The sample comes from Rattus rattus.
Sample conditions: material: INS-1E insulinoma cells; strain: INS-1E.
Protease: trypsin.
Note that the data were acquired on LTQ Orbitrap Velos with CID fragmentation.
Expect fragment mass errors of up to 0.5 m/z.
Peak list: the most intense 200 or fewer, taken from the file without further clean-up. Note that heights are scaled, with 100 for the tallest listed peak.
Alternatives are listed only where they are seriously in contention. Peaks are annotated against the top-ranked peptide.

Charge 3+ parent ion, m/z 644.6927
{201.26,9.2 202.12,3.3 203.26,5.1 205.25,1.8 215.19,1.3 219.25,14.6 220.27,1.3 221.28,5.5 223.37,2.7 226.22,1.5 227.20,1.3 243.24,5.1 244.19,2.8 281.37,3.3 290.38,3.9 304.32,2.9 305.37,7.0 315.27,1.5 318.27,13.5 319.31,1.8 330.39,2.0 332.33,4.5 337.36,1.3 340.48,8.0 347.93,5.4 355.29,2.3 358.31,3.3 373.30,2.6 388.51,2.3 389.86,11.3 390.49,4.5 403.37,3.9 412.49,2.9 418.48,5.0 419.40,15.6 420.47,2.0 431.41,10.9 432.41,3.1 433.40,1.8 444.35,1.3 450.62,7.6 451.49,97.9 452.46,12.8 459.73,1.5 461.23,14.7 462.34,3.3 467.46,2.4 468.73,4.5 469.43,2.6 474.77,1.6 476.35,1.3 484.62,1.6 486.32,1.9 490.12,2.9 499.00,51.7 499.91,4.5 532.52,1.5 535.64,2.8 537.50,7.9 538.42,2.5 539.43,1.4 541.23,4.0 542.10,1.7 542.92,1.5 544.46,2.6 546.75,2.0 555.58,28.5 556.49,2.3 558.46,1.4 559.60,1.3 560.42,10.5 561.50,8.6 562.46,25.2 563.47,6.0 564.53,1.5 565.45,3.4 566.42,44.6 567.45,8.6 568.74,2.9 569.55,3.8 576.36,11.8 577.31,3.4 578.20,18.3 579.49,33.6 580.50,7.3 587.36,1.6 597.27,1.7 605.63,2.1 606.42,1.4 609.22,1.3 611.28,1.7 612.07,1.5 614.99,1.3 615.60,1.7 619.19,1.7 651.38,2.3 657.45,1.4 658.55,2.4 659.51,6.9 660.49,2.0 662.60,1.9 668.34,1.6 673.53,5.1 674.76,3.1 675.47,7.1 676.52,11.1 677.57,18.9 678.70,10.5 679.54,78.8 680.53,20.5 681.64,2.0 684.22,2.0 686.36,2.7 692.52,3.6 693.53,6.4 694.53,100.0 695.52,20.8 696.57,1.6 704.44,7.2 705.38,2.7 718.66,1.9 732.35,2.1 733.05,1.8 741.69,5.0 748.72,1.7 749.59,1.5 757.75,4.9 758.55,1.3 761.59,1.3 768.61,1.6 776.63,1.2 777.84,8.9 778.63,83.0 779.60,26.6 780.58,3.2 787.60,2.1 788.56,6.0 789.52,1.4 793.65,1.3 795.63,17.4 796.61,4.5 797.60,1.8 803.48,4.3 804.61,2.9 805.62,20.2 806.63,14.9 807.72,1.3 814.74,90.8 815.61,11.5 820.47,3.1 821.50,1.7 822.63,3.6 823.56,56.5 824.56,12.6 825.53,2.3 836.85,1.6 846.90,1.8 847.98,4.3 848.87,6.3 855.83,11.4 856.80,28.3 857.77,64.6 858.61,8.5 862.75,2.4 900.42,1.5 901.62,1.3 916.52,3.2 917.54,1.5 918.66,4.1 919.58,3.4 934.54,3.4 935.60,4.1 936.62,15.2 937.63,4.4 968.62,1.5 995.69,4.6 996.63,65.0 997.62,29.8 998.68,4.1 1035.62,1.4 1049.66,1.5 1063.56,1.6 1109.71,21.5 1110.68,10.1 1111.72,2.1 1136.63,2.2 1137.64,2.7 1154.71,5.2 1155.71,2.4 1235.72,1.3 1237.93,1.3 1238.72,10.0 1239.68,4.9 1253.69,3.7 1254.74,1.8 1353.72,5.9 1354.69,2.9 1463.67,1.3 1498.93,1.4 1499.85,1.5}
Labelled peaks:
451.49  y1 +K(itraq8)
579.49  y2 +Q
694.53  y3 +D
823.56  y4 +E
936.62  y5 +L
1154.71  y6 +W(diox)
578.20  y6^2
1253.69  y7 +V
419.40  b1 +(itraq8)-N
566.42  b2 +F
679.54  b3 +I
778.63  b4 +V
389.86  b4^2
996.63  b5 +W(diox)
499.00  b5^2
1109.71  b6 +L
555.58  b6^2
1238.72  b7 +E
1353.72  b8 +D
677.57  b8^2
562.46  y2-NH3
676.52  y3-H2O
805.62  y4-H2O
420.47  b1 iso1
452.46  y1 iso1
563.47  y2-NH3 iso1
567.45  b2 iso1
580.50  y2 iso1
680.53  b3 iso1
695.52  y3 iso1
779.60  b4 iso1
824.56  y4 iso1
937.63  y5 iso1
997.62  b5 iso1
1110.68  b6 iso1
1155.71  y6 iso1
1239.68  b7 iso1
1254.74  y7 iso1
1354.69  b8 iso1
Potential peptides:
* (itraq8)-NFIVW(diox)LEDQK(itraq8), probability 90%
Modifications: an iTRAQ 8-plex tag on the N-terminus, dioxidation on W5 and an iTRAQ 8-plex tag on K10; Formula: C75[13C]14H138N20[15N]2O25; Mass error: -2.6 ppm; Intensity explained: 57%; Bonds covered: 9 of 9; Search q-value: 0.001; Order not shown by the fragments: none